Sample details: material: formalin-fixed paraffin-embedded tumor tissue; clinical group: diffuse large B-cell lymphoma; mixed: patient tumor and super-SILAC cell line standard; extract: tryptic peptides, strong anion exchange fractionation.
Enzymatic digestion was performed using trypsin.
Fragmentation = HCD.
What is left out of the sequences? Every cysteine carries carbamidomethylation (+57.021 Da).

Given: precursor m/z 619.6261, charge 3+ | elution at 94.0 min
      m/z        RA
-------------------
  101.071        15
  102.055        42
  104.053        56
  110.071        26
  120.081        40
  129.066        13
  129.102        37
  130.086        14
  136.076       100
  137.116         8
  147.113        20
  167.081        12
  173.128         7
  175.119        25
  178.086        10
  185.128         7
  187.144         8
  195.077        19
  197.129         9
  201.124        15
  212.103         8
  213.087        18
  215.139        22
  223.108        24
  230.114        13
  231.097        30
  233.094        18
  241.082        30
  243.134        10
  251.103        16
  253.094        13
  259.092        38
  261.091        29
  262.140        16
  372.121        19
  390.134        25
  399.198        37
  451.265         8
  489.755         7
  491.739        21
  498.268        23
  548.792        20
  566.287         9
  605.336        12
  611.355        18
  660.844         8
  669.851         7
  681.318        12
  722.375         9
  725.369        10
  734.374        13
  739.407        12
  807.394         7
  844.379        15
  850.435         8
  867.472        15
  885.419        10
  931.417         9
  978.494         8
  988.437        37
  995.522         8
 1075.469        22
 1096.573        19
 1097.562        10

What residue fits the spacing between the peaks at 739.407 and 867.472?
The gap comes to 128.065. The residue that fits is glutamine (Q), residue mass 128.059.

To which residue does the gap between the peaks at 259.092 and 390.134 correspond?
Gap of 131.042 observed, consistent with residue mass 131.040 for methionine (M).

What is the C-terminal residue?
It is lysine (K).

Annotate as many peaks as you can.
101.071 (imm. Q) | 102.055 (a1) | 104.053 (imm. M) | 110.071 (imm. H) | 129.102 (y1-H2O) | 130.086 (y1-NH3) | 147.113 (y1) | 187.144 (internal-IT-CO) | 197.129 (internal-IT-H2O) | 212.103 (internal-TQ-H2O) | 215.139 (internal-IT) | 230.114 (internal-TQ) | 231.097 (a2) | 233.094 (internal-EM-CO) | 241.082 (b2-H2O) | 243.134 (internal-EI) | 253.094 (internal-HD) | 259.092 (b2) | 261.091 (internal-EM) | 262.140 (y2) | 372.121 (b3-H2O) | 390.134 (b3) | 399.198 (y3) | 489.755 (y8-NH3++) | 498.268 (y4) | 548.792 (y9++) | 605.336 (y10++) | 611.355 (y5) | 660.844 (y11-H2O++) | 669.851 (y11++) | 722.375 (y6-NH3) | 725.369 (y12-H2O++) | 734.374 (y12++) | 739.407 (y6) | 850.435 (y7-NH3) | 867.472 (y7) | 978.494 (y8-NH3) | 995.522 (y8) | 1096.573 (y9)

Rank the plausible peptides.
EEMEEITQQQLVHDK
Probability correct: 0.99